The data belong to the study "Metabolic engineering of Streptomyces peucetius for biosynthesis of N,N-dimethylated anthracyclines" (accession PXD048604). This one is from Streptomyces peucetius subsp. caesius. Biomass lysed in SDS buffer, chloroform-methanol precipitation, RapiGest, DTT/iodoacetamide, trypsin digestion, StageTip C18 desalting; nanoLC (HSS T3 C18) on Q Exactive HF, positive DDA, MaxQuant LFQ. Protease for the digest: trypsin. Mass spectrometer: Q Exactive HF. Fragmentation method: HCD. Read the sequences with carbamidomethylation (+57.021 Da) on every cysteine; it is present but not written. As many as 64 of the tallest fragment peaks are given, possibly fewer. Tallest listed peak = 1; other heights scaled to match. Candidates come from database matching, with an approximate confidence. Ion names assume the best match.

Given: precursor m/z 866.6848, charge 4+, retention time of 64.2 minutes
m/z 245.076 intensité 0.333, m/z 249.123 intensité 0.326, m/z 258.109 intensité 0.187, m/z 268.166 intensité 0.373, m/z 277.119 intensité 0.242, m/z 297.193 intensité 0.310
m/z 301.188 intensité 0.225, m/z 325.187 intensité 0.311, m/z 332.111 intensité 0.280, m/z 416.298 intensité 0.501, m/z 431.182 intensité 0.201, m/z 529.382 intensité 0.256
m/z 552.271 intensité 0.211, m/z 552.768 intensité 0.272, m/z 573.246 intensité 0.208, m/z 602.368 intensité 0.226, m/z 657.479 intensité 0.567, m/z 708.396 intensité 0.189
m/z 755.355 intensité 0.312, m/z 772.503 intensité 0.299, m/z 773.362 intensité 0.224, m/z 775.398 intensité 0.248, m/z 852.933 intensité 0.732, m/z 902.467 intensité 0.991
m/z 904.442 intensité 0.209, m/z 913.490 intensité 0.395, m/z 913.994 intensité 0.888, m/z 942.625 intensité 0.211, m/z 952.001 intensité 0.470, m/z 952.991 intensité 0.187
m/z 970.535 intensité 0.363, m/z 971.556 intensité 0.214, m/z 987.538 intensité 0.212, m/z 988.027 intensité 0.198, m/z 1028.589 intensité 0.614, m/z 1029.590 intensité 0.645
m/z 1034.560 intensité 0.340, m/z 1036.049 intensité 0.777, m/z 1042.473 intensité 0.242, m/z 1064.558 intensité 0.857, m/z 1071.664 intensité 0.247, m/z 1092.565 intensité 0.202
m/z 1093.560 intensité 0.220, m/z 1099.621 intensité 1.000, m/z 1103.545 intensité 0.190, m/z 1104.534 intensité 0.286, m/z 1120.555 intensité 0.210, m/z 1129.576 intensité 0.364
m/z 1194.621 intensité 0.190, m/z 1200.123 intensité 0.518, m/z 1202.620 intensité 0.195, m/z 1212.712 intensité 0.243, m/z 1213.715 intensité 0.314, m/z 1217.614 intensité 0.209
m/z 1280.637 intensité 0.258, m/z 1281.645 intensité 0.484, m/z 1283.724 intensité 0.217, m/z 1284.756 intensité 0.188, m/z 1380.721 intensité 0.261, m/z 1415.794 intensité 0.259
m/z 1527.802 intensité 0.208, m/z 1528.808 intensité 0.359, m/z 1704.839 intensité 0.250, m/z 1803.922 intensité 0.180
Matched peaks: 416.298 y3 +LRK; 529.382 y4 +I; 657.479 y5 +K; 772.503 y6 +D; 1071.664 y9 +EAV; 1415.794 y12 +SQE; 708.396 y12 2+; 1704.839 y14 +CE; 852.933 y14 2+; 1803.922 y15 +V; 902.467 y15 2+; 952.001 y16 2+ +V; 1036.049 y18 2+ +PA; 1064.558 y19 2+ +G; 1202.620 y21 2+ +FE; 573.246 b6; 773.362 b8 +SI; 1527.802 y13-NH3; 1120.555 y20-NH3 2+; 755.355 b8-H2O; 1042.473 b10-H2O; 268.166 int. PAV; 325.187 int. GPAV; 332.111 int. DES; 1528.808 y13-NH3 isotope
Sequence: TAGVDESIWTFEGPAVVCESQEEAVDKILRK (confidence 99%)
Formula: C151H239N39O52S; Monoisotopic mass: 3462.6977 Da; Precursor error: +3.6 ppm; Intensity explained: 43%; Bond coverage: 14 of 30; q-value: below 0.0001; Source protein: Dihydroxy-acid dehydratase (ilvD, A0ABY6I9G1); Protein's organism: Streptomyces peucetius; Measured neutral mass: 3462.710 Da; Order taken from the database: T1-E6, S7-I8, W9-T10, F11-E12, P14-A15, C18-E19, S20-E22, E23-V25, L29-K31